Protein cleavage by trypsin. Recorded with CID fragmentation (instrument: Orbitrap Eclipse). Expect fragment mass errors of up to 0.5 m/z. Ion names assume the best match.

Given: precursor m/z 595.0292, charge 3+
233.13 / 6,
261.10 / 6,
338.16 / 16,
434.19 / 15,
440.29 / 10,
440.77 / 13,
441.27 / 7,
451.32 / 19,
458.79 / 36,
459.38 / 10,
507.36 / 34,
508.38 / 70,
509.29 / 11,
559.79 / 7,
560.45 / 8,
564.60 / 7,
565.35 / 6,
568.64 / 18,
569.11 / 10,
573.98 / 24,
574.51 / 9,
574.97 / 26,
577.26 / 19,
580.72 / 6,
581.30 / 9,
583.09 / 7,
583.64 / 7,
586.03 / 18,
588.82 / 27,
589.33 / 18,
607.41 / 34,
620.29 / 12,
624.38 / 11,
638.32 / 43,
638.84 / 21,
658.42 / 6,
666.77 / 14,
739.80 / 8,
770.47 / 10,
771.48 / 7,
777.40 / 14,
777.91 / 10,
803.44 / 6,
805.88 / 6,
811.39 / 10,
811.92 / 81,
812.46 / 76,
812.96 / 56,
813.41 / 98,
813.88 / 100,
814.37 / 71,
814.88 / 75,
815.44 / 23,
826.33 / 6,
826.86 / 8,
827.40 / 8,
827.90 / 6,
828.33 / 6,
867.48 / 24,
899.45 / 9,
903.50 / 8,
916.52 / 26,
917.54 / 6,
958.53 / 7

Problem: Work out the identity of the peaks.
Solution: 451.32 = y1, 508.38 = y2, 607.41 = y3, 770.47 = y4, 867.48 = y5, 560.45 = b2, 338.16 = b3^2, 916.52 = b5, 458.79 = b5^2, 507.36 = b6^2, 588.82 = b7^2, 638.32 = b8^2, 666.77 = b9^2, 434.19 = y5^2 or y1-NH3, 509.29 = y2 13C, 917.54 = b5 13C

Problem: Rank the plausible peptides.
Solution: [TMTpro]-VRDLQPYVGK[TMTpro] (99%)

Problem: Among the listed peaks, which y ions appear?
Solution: y1, y2, y3, y4 and y5.

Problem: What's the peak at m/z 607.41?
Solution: The identity of the m/z 607.41 peak is y3: the last 3 residues (VGK), charge 1+.

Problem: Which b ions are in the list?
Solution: b2, b3, b5, b6, b7, b8 and b9.